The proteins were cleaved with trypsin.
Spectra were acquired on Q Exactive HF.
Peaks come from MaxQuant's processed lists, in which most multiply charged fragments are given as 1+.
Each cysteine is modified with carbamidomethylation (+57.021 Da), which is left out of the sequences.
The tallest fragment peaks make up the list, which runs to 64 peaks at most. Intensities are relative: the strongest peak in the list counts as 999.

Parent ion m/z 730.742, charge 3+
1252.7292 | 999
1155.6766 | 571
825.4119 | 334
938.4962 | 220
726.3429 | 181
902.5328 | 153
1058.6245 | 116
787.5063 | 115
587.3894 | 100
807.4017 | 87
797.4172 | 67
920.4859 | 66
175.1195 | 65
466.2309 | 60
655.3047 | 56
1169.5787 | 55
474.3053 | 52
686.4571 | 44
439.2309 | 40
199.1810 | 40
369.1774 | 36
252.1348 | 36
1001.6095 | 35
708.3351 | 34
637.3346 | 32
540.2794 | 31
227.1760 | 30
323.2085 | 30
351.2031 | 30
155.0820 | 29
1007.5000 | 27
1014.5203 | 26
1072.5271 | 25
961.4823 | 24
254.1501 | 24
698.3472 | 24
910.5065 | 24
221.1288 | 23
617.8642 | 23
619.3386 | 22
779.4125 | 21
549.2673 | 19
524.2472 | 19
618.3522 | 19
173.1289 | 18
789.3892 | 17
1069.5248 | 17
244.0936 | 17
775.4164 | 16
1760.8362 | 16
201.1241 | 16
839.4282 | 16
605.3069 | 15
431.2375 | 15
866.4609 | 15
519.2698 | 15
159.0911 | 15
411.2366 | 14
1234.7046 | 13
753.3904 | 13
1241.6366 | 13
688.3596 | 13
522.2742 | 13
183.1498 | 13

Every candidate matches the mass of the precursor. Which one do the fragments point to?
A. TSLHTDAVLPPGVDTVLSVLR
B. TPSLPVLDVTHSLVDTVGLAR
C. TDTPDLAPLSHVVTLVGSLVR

Option A: TSLHTDAVLPPGVDTVLSVLR. Matches (b and y ions) = 16 for A, 1 for B and 2 for C.

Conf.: 0.99
Ions assigned: int. PG (155.0820) | int. SL-CO (173.1289) | y(1) (175.1195) | int. SL (201.1241) | int. PPG (252.1348) | int. PGV (254.1501) | int. PPGV (351.2031) | int. PGVD (369.1774) | a(4) (411.2366) | b(4) (439.2309) | int. PPGVD (466.2309) | y(4) (474.3053) | b(5) (540.2794) | y(5) (587.3894) | y(12)-H2O++ (617.8642) | y(12)-NH3++ (618.3522) | b(6) (655.3047) | y(6) (686.4571) | a(7) (698.3472) | b(7)-H2O (708.3351) | b(7) (726.3429) | y(7) (787.5063) | a(8) (797.4172) | b(8)-H2O (807.4017) | b(8) (825.4119) | y(8) (902.5328) | a(9) (910.5065) | b(9)-H2O (920.4859) | b(9) (938.4962) | y(9) (1001.6095) | y(10) (1058.6245) | y(11) (1155.6766) | y(12) (1252.7292)